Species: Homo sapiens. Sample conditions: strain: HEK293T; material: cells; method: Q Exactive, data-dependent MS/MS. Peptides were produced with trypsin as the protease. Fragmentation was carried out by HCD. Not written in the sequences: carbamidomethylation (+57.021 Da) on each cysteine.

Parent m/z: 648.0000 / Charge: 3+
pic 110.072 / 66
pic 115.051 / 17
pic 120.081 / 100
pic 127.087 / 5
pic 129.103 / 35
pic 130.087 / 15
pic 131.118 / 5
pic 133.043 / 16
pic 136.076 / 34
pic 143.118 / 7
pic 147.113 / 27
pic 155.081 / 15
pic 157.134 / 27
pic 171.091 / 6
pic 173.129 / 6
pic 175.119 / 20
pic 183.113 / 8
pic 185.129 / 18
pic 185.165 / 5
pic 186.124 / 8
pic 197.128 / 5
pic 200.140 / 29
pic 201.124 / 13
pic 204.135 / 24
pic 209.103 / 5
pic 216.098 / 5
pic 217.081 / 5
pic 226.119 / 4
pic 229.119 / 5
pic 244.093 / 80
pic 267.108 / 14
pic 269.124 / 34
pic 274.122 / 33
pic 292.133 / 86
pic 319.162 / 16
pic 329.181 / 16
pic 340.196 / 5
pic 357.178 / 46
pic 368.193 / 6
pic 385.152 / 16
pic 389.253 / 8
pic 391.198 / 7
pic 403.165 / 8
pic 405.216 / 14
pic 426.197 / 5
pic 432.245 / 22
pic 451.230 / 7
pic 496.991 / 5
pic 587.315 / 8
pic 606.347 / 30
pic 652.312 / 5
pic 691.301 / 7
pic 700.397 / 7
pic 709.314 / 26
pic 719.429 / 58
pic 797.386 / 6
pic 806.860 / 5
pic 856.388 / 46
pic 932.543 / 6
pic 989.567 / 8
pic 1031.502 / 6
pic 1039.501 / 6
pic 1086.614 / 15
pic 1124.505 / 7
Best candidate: KNESSYFPGNVLTSTAVK (confidence 90%)
Mods: none | Molecular formula: C86H136N22O29 | Cleavages seen: 8 of 17
Assigned peaks:
| m/z | ion |
|---|---|
| 120.08 | immonium F |
| 129.10 | y1-18 |
| 130.09 | y1-17 |
| 136.08 | immonium Y |
| 147.11 | y1 |
| 201.12 | y4-17^2 |
| 226.12 | b2-17 |
| 269.12 | PGN internal |
| 368.19 | PGNV internal |
| 606.35 | y6 |
| 691.30 | b6-18 |
| 709.31 | b6 |
| 719.43 | y7 |
| 856.39 | b7 |
| 932.54 | y9 |
| 989.57 | y10 |
| 1086.61 | y11 |
| 1124.51 | b10 |